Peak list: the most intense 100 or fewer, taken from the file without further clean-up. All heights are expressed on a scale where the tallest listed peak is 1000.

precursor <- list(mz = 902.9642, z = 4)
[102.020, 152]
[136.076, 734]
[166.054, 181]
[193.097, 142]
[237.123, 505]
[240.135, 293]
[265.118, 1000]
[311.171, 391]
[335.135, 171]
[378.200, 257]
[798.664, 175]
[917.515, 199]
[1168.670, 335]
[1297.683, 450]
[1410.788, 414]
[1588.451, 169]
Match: TYIVSQFEDAGVGYNMPAAAILEGPLDIQKLER 60%
Measured neutral mass: 3607.828 Da
Fragment matches:
y_10: 1168.670
y_11: 1297.683
y_12: 1410.788
y_17++: 917.515
b_2: 265.118
b_3: 378.200
a_2: 237.123
int PAA: 240.135
int PAAA: 311.171
int GYN: 335.135
immonium Y: 136.076

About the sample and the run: Taxonomy: Bacillus subtilis subsp. subtilis str. 168. Sample conditions: strain: 168. Digestion enzyme: trypsin. Instrument for these spectra: Q Exactive.